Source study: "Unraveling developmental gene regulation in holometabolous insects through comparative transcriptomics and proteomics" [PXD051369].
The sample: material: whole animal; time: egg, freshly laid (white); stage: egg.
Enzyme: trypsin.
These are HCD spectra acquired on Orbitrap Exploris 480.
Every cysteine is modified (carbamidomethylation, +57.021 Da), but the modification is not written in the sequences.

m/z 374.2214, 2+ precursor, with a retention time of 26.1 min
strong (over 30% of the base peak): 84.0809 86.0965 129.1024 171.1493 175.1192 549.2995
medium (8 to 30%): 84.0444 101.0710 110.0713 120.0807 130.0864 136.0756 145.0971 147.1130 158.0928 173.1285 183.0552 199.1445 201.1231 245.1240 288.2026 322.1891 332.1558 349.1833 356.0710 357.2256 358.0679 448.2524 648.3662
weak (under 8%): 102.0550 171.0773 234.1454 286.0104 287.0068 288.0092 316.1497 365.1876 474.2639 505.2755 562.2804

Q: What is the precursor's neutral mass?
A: Taking the proton mass 1.00728 off the m/z and then multiplying by 2 gives 746.428 Da.

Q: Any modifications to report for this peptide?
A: None to report.

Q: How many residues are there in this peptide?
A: The peptide has 7 residues.

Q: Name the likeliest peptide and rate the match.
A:
1. VVTVSSR	99%

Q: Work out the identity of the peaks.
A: {"158.0928": "y1-NH3", "171.1493": "a2", "173.1285": "int(VT-CO)", "175.1192": "y1", "199.1445": "b2", "201.1231": "int(VT)", "245.1240": "y2-NH3", "332.1558": "y3-NH3", "349.1833": "y3", "448.2524": "y4", "549.2995": "y5", "648.3662": "y6"}

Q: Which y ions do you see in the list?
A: y1, y3, y4, y5 and y6.

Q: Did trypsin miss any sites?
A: No, none.

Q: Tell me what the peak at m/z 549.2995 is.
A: Peak m/z 549.2995 -> y5: the last 5 residues (TVSSR), charge 1+.

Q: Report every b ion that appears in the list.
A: b2.